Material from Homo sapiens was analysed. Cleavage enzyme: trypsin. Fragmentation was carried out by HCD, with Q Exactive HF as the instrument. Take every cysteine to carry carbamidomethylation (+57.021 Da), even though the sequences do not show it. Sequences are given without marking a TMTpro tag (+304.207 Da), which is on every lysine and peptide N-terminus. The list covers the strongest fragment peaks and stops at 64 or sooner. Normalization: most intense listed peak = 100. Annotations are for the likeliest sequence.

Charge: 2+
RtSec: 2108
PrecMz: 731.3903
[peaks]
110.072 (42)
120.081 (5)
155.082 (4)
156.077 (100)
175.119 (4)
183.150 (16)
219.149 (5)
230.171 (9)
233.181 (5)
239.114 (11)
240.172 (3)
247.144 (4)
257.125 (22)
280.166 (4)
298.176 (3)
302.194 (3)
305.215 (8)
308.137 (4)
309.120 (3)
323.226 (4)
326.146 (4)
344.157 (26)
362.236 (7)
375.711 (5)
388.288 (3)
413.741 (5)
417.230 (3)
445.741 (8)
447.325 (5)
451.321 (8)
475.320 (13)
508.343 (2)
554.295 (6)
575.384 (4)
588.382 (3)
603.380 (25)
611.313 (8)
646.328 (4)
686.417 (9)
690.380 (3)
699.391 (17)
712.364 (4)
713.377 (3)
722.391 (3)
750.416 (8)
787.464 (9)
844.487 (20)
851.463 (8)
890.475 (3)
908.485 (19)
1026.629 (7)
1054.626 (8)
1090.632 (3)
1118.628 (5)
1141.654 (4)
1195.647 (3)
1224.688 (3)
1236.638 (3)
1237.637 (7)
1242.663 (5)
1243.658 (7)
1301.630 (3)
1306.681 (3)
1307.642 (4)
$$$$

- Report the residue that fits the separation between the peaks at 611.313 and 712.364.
  The separation is 101.051, consistent with threonine (T) at residue mass 101.048.

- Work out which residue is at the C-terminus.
  Histidine, H.

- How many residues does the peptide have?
  Residue count: 11.

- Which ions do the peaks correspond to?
  110.072 -> imm(H); 155.082 -> int GP; 156.077 -> y1; 239.114 -> y2-H2O; 257.125 -> y2; 280.166 -> int PIS-H2O; 298.176 -> int PIS; 305.215 -> intact tag; 326.146 -> y3-H2O; 344.157 -> y3; 362.236 -> b1; 447.325 -> a2; 475.320 -> b2; 554.295 -> y5; 575.384 -> a3; 603.380 -> b3; 611.313 -> y6; 686.417 -> b4-CH4SO; 699.391 -> parent-CH4SO^2+; 712.364 -> y7; 722.391 -> parent-H2O^2+; 750.416 -> b4; 787.464 -> b5-CH4SO; 844.487 -> b6-CH4SO; 851.463 -> b5; 890.475 -> b6-H2O; 908.485 -> b6; 1054.626 -> b8-CH4SO; 1090.632 -> a8; 1118.628 -> b8; 1141.654 -> b9-CH4SO

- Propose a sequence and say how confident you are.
  GLQM[Oxidation]TGPISTH - 99%

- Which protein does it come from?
  GATOR1 complex protein DEPDC5 (DEPDC5, O75140), residues 1014 to 1024.